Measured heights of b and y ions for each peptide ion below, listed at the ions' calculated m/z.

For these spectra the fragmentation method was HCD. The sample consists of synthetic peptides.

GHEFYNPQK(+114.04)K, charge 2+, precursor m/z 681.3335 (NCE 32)
```
[147.113, 70] (y1)
[195.088, 999] (b2)
[324.130, 639] (b3)
[389.251, 300] (y2)
[471.199, 170] (b4)
[517.309, 40] (y3)
[614.362, 689] (y4)
[634.262, 130] (b5)
[652.823, 110] (y9^2)
[728.405, 230] (y5)
[748.305, 210] (b6)
[845.358, 20] (b7)
[891.468, 240] (y6)
[973.416, 60] (b8)
[1038.537, 360] (y7)
[1167.579, 420] (y8)
[1215.554, 20] (b9)
```

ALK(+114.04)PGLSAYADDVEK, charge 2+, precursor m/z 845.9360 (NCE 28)
```
[147.113, 20] (y1)
[185.128, 10] (b2)
[276.155, 20] (y2)
[375.224, 10] (y3)
[427.266, 739] (b3)
[490.251, 20] (y4)
[605.278, 20] (y5)
[632.806, 30] (y12^2)
[676.315, 20] (y6)
[694.425, 20] (b6)
[753.875, 250] (y13^2)
[839.378, 30] (y7)
[910.415, 40] (y8)
[997.447, 90] (y9)
[1110.531, 20] (y10)
[1167.553, 50] (y11)
[1264.606, 999] (y12)
```

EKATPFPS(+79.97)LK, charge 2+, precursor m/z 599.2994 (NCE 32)
```
[147.113, 599] (y1)
[258.145, 380] (b2)
[260.197, 749] (y2)
[329.182, 999] (b3)
[430.230, 360] (b4)
[524.248, 320] (y4)
[674.351, 90] (b6)
[768.369, 809] (y6)
[869.417, 200] (y7)
[940.454, 210] (y8)
```

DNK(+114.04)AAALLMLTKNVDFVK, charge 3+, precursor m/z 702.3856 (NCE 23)
```
[147.113, 50] (y1)
[230.077, 60] (b2)
[246.181, 10] (y2)
[393.250, 60] (y3)
[472.215, 250] (b3)
[475.769, 20] (y8^2)
[508.277, 10] (y4)
[521.771, 20] (b9^2)
[532.311, 30] (y9^2)
[543.252, 80] (b4)
[597.831, 40] (y10^2)
[614.289, 40] (b5)
[654.373, 50] (y11^2)
[692.884, 40] (b12^2)
[710.915, 50] (y12^2)
[721.388, 50] (y6)
[746.434, 170] (y13^2)
[781.952, 529] (y14^2)
[798.410, 30] (b7)
[799.440, 30] (b14^2)
[817.471, 999] (y15^2)
[849.483, 30] (y7)
[856.954, 90] (b15^2)
[911.495, 30] (b8)
[930.488, 60] (b16^2)
[938.540, 200] (y16^2)
[950.531, 50] (y8)
[980.022, 40] (b17^2)
[1042.535, 30] (b9)
[1063.615, 30] (y9)
[1194.655, 10] (y10)
```